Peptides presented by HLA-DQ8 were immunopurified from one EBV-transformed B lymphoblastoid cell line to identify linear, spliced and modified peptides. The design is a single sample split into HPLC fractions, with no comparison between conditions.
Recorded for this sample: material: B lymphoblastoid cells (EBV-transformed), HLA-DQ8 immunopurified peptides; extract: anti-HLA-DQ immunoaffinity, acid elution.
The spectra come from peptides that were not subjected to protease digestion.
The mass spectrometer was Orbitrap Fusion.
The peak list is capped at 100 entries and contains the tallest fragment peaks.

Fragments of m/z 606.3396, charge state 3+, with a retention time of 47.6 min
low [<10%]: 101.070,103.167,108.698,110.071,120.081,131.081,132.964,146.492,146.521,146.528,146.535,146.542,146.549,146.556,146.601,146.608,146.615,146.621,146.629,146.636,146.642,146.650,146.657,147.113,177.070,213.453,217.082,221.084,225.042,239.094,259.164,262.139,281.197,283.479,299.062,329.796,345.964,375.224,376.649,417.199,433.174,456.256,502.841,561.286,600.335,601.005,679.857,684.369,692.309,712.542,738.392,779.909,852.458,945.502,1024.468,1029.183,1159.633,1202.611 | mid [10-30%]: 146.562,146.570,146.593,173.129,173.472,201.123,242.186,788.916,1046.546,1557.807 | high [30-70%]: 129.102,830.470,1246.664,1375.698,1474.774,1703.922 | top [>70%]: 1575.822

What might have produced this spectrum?
IKTVESITDIRADIDK
Match probability: 0.99
Also possible: n/a

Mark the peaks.
m/z 129.102: y1-H2O
m/z 147.113: y1
m/z 173.129: int TV-CO
m/z 201.123: int TV
m/z 217.082: int ES
m/z 242.186: b2
m/z 262.139: y2
m/z 375.224: y3
m/z 417.199: int TVES
m/z 456.256: int DIRA
m/z 561.286: y5
m/z 600.335: p-H2O(3+)
m/z 830.470: y7
m/z 852.458: y15(2+)
m/z 945.502: y8
m/z 1046.546: y9
m/z 1159.633: y10
m/z 1246.664: y11
m/z 1375.698: y12
m/z 1474.774: y13
m/z 1557.807: y14-H2O
m/z 1575.822: y14
m/z 1703.922: y15